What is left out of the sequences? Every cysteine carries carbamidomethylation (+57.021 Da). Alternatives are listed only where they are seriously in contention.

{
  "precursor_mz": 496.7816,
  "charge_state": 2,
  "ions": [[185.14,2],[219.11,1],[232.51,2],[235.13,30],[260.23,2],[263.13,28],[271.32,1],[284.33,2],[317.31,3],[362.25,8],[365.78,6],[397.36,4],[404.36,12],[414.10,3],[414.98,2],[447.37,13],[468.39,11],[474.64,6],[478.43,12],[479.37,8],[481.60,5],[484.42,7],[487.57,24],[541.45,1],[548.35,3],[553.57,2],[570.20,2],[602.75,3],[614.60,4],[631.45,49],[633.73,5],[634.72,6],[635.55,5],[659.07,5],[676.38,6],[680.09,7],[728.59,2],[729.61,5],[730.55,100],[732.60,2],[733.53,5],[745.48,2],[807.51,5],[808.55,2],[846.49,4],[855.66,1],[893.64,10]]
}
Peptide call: VYVYAHLK (confident)
Modified residues: none
Share of listed intensity explained: 69%
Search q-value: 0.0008
Species: Staphylococcus aureus
Measured neutral mass: 991.549 Da
Order not fixed by the main ion series: none
What each peak is: y2 = 260.23, y3 = 397.36, y4 = 468.39, y5 = 631.45, y6 = 730.55, y6++ = 365.78, y7 = 893.64, y7++ = 447.37, b2 = 263.13, b3 = 362.25, b6 = 733.53, b7 = 846.49, a2 = 235.13, precursor-H2O++ = 487.57

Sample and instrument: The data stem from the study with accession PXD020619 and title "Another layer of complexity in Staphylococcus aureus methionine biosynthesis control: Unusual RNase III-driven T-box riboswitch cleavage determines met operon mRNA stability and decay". Sample origin: Staphylococcus aureus subsp. aureus str. Newman. The proteins underwent trypsin digestion. Fragment m/z values are accurate only to about 0.5.